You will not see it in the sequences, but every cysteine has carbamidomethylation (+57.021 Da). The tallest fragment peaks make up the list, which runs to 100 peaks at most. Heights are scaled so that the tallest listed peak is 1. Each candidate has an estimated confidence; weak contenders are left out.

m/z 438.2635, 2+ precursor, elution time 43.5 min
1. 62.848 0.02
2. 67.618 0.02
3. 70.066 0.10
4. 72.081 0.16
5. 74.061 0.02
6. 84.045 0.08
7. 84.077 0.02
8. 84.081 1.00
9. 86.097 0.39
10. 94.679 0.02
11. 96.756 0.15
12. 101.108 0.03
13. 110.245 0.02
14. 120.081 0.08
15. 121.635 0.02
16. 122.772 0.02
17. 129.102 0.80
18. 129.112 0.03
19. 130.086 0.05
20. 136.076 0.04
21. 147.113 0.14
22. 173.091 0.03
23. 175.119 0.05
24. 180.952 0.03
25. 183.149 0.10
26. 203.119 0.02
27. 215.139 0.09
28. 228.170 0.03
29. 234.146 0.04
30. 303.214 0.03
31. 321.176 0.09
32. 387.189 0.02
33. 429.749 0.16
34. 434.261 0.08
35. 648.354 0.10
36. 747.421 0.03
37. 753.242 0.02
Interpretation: KVDVISSK [firm, 99%]
Elemental formula: C38H70N10O13
Theoretical neutral mass: 874.5124 Da
Precursor error: +0.1 ppm
Share of listed intensity explained: 75%
Bond coverage: 6 of 7
Protein match: HTH La-type RNA-binding domain-containing protein (TRIADDRAFT_56647, B3RYR2)
Protein positions: 650-657
Measured neutral mass: 874.512 Da
Ion assignments:
ion	m/z
y(1)	147.11
y(2)	234.15
y(3)	321.18
y(4)	434.26
y(6)	648.35
y(7)	747.42
b(2)	228.17
y(1)-H2O	129.10
y(1)-NH3	130.09
a(1)	101.11
parent-NH3^2	429.75
imm V	72.08
imm K-NH3	84.08
imm L/I	86.10

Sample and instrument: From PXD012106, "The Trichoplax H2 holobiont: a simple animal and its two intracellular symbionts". Species of origin: Trichoplax sp. H2. Sample conditions: material: whole animals. Proteolytic enzyme: trypsin. The mass spectrometer used was Q Exactive, with HCD as the fragmentation method.